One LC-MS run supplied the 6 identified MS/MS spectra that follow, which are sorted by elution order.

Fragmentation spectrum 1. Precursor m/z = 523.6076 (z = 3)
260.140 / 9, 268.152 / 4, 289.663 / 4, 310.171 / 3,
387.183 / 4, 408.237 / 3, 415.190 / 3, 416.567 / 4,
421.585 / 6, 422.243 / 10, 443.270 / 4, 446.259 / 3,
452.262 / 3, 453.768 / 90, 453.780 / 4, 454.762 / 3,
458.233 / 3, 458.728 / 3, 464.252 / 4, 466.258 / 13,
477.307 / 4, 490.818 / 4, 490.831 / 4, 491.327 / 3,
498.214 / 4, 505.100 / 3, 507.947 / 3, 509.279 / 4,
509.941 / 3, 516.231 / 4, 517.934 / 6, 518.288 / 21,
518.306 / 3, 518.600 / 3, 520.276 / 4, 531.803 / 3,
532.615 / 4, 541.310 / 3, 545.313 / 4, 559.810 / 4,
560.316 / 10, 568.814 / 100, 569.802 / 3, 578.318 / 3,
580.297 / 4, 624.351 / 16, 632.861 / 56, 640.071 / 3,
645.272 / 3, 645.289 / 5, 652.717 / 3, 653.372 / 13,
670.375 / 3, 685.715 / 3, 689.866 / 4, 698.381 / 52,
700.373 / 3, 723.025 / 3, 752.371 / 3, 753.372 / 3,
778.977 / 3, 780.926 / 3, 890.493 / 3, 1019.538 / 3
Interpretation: (ac)-MMKTEPRGPGGPLR [0.90]
Modifications: acetylation on the N-terminus
Taxon: Mus musculus
Measured neutral mass: 1567.801 Da
Residues whose order the peaks leave open: P6-R7, G8-R14
Identified fragments: 653.37: y7 | 453.77: y9(2+) +PR | 518.29: y10(2+) +E | 568.81: y11(2+) +T | 632.86: y12(2+) +K | 422.24: y12(3+) | 698.38: y13(2+) +M | 458.73: b7(2+) | 509.28: y10-H2O(2+) | 559.81: y11-H2O(2+) | 624.35: y12-NH3(2+) | 689.87: y13-NH3(2+) | 516.23: b4-H2O | 645.27: b5-H2O | 517.93: precursor-NH3(3+) | 408.24: int PRGP

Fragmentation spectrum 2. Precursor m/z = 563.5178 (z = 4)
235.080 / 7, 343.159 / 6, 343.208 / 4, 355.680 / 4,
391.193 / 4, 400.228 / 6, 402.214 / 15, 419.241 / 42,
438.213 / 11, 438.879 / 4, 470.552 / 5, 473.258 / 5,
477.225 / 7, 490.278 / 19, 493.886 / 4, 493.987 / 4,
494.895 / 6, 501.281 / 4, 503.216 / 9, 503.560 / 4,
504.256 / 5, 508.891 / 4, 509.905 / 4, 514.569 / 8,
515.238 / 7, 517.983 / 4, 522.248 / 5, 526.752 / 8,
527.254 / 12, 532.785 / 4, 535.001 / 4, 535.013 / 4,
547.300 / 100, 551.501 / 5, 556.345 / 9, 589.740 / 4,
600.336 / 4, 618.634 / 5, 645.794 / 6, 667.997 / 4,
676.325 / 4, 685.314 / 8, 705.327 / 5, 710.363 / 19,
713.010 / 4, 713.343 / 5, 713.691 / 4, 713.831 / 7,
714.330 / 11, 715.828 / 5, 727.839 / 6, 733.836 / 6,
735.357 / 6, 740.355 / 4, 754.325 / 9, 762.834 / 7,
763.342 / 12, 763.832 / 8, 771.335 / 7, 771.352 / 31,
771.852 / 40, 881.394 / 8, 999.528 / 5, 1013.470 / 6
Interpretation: NHRYNIERMPDDYGAPRF [0.90]
Modifications: none
Taxon: Mus musculus
Measured neutral mass: 2250.042 Da
Residues whose order the peaks leave open: H2-N5, I6-D11, P16-F18
Identified fragments: 419.24: y3 +PRF | 490.28: y4 +A | 547.30: y5 +G | 710.36: y6 +Y | 713.01: y17(3+) | 685.31: b5 | 343.16: b5(2+) | 713.83: b11(2+) | 771.35: b12(2+) +D | 514.57: b12(3+) | 881.39: b14(2+) +YG | 402.21: y3-NH3 | 235.08: b2-NH3 | 391.19: b6-NH3(2+) | 705.33: b11-NH3(2+) | 762.83: b12-NH3(2+) | 713.34: y17(3+) iso1 | 714.33: b11(2+) iso1 | 771.85: b12(2+) iso1

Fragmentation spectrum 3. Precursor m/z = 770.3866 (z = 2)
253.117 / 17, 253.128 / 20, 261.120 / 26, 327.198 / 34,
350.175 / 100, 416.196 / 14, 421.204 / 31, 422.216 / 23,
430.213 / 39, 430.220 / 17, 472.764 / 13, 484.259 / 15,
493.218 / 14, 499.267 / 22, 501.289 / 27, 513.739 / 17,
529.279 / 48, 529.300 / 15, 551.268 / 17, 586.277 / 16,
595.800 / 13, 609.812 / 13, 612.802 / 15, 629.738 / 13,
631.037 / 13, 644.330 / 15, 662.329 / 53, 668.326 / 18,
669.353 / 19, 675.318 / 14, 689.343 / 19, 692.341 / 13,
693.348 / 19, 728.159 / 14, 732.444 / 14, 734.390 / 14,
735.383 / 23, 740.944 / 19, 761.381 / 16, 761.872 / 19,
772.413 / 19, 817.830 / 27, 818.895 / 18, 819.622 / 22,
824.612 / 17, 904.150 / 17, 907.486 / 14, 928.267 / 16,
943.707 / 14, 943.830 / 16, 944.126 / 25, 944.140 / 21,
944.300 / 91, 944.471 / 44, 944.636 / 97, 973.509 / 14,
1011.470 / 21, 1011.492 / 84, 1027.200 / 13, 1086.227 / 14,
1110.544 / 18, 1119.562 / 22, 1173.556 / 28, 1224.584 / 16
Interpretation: MALNVYNGKQAPYA [0.99]
Modifications: none
Taxon: Mus musculus
Measured neutral mass: 1538.759 Da
Residues whose order the peaks leave open: M1-A2, G8-Q10, Y13-A14
Identified fragments: 253.12: y2 +YA | 350.18: y3 +P | 421.20: y4 +A | 734.39: y7 +GKQ | 1011.49: y9 +YN | 1110.54: y10 +V | 1224.58: y11 +N | 612.80: y11(2+) | 669.35: y12(2+) +L | 430.21: b4 | 529.28: b5 +V | 692.34: b6 +Y | 1119.56: b10 | 595.80: b11(2+) +A | 644.33: b12(2+) +P | 416.20: y8-NH3(2+) | 675.32: b6-NH3 | 973.51: b9-H2O | 551.27: b10-H2O(2+) | 1173.56: b11-NH3 | 761.38: precursor-H2O(2+) | 761.87: precursor-NH3(2+)

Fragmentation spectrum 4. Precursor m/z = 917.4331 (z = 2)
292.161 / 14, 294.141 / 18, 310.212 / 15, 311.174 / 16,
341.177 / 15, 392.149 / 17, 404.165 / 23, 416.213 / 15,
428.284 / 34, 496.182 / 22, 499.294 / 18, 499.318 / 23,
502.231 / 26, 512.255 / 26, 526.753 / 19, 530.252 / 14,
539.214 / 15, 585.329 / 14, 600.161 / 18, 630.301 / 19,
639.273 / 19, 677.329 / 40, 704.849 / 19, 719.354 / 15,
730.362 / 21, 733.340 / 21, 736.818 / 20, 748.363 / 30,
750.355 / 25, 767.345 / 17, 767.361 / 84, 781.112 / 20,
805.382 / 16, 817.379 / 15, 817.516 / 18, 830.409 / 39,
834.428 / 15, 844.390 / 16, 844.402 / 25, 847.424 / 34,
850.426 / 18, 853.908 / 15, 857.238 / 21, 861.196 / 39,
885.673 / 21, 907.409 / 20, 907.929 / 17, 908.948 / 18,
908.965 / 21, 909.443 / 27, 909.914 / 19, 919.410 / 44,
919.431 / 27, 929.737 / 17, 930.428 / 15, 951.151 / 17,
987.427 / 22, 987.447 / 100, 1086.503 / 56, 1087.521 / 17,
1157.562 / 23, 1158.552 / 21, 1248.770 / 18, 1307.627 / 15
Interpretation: VTQSNFAVGYKTDEFQ [0.99]
Modifications: none
Taxon: Mus musculus
Measured neutral mass: 1832.852 Da
Residues whose order the peaks leave open: V1-T2, Q3-S4, T12-E14
Identified fragments: 294.14: y2 +FQ | 639.27: y5 +TDE | 767.36: y6 +K | 930.43: y7 +Y | 987.45: y8 +G | 1086.50: y9 +V | 1157.56: y10 +A | 817.38: y14(2+) | 416.21: b4 | 530.25: b5 +N | 677.33: b6 +F | 748.36: b7 +A | 847.42: b8 +V | 844.40: b15(2+) | 311.17: b3-H2O | 512.26: b5-H2O | 730.36: b7-H2O | 830.41: b8-NH3

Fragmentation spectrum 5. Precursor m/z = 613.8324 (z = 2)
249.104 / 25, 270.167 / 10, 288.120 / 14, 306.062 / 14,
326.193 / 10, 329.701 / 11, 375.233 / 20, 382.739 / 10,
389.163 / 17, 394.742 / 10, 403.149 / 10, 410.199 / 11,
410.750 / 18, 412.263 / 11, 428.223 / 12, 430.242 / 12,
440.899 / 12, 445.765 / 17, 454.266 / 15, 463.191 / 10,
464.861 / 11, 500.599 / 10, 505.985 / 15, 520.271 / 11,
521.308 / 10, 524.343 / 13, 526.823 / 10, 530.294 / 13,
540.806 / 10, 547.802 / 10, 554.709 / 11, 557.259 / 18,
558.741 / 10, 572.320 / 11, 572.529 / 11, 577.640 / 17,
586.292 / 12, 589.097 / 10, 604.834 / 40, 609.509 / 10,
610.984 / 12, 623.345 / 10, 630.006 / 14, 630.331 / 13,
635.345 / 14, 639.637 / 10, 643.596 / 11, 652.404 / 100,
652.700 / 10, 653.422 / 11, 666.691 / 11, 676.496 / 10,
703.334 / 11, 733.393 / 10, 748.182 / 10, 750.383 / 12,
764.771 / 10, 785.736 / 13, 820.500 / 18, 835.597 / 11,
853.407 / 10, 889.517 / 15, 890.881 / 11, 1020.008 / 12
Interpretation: TPIVIQPASATE [0.90]
Modifications: none
Taxon: Mus musculus
Measured neutral mass: 1225.650 Da
Residues whose order the peaks leave open: T1-I5, P7-A8, S9-A10, T11-E12
Identified fragments: 249.10: y2 +TE | 703.33: y7 | 524.34: b5 | 652.40: b6 +Q | 820.50: b8 +PA | 389.16: y4-H2O | 557.26: y6-H2O | 889.52: b9-H2O | 604.83: precursor-H2O(2+)

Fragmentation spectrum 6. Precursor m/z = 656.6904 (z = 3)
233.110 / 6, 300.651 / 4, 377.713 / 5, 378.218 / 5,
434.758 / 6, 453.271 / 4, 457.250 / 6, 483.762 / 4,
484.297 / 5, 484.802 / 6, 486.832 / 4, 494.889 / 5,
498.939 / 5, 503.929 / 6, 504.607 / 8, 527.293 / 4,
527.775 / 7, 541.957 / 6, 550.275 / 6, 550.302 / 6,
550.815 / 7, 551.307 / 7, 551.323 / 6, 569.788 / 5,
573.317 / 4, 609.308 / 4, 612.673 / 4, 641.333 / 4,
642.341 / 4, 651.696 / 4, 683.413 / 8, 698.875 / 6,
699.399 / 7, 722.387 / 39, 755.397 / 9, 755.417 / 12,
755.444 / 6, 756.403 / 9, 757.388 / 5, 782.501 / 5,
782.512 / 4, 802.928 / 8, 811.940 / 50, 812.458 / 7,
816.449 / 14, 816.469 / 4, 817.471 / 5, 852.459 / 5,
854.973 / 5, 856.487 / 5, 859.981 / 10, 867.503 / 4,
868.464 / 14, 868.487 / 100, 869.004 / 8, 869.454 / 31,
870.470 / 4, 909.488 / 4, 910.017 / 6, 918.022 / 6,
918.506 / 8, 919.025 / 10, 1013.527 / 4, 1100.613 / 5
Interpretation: KGFFELFPSVSRNLLVD [0.99]
Modifications: none
Measured neutral mass: 1967.049 Da
Residues whose order the peaks leave open: K1-E5, S9-V10, S11-R12
Identified fragments: 233.11: y2 +VD | 573.32: y5 +NLL | 816.45: y7 +SR | 550.30: y10(2+) +PSV | 609.31: b5 | 722.39: b6 +L | 869.45: b7 +F | 483.76: b8(2+) +P | 755.40: b13(2+) | 811.94: b14(2+) +L | 868.49: b15(2+) +L | 918.02: b16(2+) +V | 802.93: b14-H2O(2+) | 859.98: b15-NH3(2+) | 909.49: b16-NH3(2+) | 457.25: int VSRN | 527.29: int PSVSR | 641.33: int PSVSRN

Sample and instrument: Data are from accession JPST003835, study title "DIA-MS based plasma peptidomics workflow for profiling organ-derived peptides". The sample material stems from Mus musculus. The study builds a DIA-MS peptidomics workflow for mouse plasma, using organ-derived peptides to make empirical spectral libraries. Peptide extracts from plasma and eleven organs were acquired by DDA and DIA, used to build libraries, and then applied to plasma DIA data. Digestion protocol: none (no protease). The spectra were recorded on timsTOF HT.